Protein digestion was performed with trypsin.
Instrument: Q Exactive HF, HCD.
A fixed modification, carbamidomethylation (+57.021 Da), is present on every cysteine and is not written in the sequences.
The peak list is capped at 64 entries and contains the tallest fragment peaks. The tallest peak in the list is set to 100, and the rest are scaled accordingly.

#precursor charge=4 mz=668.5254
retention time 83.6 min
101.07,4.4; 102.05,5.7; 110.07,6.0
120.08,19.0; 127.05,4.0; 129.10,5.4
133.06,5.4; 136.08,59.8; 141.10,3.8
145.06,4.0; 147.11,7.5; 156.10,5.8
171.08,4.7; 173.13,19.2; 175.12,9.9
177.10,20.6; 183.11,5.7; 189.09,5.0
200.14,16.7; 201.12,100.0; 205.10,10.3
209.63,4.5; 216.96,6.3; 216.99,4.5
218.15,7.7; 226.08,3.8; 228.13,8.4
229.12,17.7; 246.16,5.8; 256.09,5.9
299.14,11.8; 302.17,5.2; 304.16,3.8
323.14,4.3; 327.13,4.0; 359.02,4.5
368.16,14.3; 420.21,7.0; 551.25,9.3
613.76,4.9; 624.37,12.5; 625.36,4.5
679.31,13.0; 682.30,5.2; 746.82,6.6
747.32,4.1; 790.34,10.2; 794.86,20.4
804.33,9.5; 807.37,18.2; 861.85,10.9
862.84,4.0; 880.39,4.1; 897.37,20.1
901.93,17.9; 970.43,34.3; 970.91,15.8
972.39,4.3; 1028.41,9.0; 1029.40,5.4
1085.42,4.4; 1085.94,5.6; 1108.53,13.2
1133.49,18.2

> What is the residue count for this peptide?
It has 23 residues.

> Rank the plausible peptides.
DIGSENDFADDEHSTFEDNDSRR
Match confidence: 0.99

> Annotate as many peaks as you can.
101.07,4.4 n/a; 102.05,5.7 imm. E; 110.07,6.0 imm. H
120.08,19.0 imm. F; 127.05,4.0 n/a; 129.10,5.4 n/a
133.06,5.4 n/a; 136.08,59.8 n/a; 141.10,3.8 n/a
145.06,4.0 n/a; 147.11,7.5 n/a; 156.10,5.8 n/a
171.08,4.7 n/a; 173.13,19.2 n/a; 175.12,9.9 y1
177.10,20.6 n/a; 183.11,5.7 n/a; 189.09,5.0 n/a
200.14,16.7 n/a; 201.12,100.0 a2; 205.10,10.3 n/a
209.63,4.5 y3++; 216.96,6.3 n/a; 216.99,4.5 n/a
218.15,7.7 n/a; 226.08,3.8 n/a; 228.13,8.4 n/a
229.12,17.7 b2; 246.16,5.8 n/a; 256.09,5.9 n/a
299.14,11.8 n/a; 302.17,5.2 n/a; 304.16,3.8 n/a
323.14,4.3 n/a; 327.13,4.0 n/a; 359.02,4.5 n/a
368.16,14.3 n/a; 420.21,7.0 n/a; 551.25,9.3 n/a
613.76,4.9 y10++; 624.37,12.5 n/a; 625.36,4.5 n/a
679.31,13.0 n/a; 682.30,5.2 y11++; 746.82,6.6 y12++
747.32,4.1 n/a; 790.34,10.2 n/a; 794.86,20.4 n/a
804.33,9.5 y13++; 807.37,18.2 n/a; 861.85,10.9 y14++
862.84,4.0 n/a; 880.39,4.1 n/a; 897.37,20.1 y15++
901.93,17.9 n/a; 970.43,34.3 n/a; 970.91,15.8 y16++
972.39,4.3 n/a; 1028.41,9.0 y17++; 1029.40,5.4 n/a
1085.42,4.4 y18++; 1085.94,5.6 n/a; 1108.53,13.2 n/a
1133.49,18.2 n/a
Likely also present: GFYYQQMSDAK [z=2] - 147.11: y1 | 205.10: b2 | 218.15: y2 | 368.16: b3 | 420.21: y4 | 551.25: y5 | 679.31: y6 | 807.37: y7 | 970.43: y8 | 1133.49: y9